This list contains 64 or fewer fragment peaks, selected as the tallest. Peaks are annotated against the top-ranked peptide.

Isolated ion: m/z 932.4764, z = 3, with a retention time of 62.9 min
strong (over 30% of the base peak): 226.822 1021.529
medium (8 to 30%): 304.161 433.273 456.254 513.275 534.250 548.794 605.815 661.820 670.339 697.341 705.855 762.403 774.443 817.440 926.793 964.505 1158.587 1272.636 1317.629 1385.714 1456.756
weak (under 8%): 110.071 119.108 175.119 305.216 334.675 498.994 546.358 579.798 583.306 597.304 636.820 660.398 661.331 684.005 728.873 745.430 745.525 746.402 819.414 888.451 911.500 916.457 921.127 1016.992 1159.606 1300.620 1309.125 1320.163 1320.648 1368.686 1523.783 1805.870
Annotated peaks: 110.071 imm H, 175.119 y1, 304.161 y2, 305.216 whole tag, 433.273 b1, 456.254 b5²⁺, 513.275 b6²⁺, 534.250 y4, 546.358 b2, 548.794 b7²⁺, 579.798 y10²⁺, 597.304 b8-NH3²⁺, 605.815 b8²⁺, 636.820 y11²⁺, 660.398 b3, 661.331 b9-H2O²⁺, 661.820 b9-NH3²⁺, 670.339 b9²⁺, 697.341 b10-NH3²⁺, 705.855 b10²⁺, 728.873 y13²⁺, 746.402 y6, 762.403 b11²⁺, 774.443 b4, 817.440 y7, 819.414 b12²⁺, 911.500 b5, 916.457 b14²⁺, 926.793 prec-NH3³⁺, 964.505 y8, 1016.992 b16-NH3²⁺, 1021.529 y9, 1158.587 y10, 1272.636 y11, 1368.686 y12-NH3, 1385.714 y12, 1456.756 y13, 1523.783 b11
Sequences that fit:
1. [+304.2071]-QINNHNANEAINHGFALVTEER (99%)
PTMs: a TMTpro tag on the N-terminus | Chemical formula: C113[13C]7H188N36[15N]2O39 | Precursor error: +0.1 ppm | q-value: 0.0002 | Precursor neutral mass: 2794.407 Da

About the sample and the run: Peptides were produced with trypsin as the protease. Data were collected on Orbitrap Fusion Lumos.